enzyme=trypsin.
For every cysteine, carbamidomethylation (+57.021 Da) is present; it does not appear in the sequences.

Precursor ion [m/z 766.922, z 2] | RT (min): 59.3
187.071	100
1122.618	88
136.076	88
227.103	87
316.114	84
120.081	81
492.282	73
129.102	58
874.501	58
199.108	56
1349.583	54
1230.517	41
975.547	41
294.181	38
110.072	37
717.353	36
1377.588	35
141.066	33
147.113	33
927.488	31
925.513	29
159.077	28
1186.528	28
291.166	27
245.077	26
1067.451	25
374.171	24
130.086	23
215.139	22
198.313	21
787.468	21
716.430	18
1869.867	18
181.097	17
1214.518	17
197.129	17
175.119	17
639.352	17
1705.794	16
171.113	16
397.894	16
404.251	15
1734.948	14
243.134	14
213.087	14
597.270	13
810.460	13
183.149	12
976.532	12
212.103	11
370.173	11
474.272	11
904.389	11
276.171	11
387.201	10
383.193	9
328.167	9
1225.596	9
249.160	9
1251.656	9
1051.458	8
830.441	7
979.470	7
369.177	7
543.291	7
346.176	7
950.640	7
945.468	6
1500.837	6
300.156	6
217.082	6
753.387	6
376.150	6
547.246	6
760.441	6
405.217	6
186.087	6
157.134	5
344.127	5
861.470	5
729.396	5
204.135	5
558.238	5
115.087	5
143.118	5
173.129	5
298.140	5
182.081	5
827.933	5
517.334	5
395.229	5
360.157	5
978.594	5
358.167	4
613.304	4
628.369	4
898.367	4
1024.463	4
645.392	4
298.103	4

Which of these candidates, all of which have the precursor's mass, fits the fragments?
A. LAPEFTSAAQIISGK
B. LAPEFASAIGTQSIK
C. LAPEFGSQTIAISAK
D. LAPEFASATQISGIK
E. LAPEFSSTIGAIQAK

Best fit: A
Looking at matched b and y ions, we get 12 for A, 4 for B, 4 for C, 7 for D and 4 for E.

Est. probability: 0.99
Annotated peaks:
147.113	y1
204.135	y2
291.166	y3
404.251	y4
517.334	y5
645.392	y6
716.430	y7
787.468	y8
874.501	y9
975.547	y10
1122.618	y11
1251.656	y12
129.102	y1-H2O
130.086	y1-NH3
628.369	y6-NH3
157.134	a2
298.140	internal APE
374.171	internal PEF
120.081	immonium F
Probable co-eluting peptide: ADEIYYGNERDFANFPTFK (3+), giving b2 187.071, y2 294.181, b3 316.114, y3 395.229, y4 492.282, y5 639.352, y14 1705.794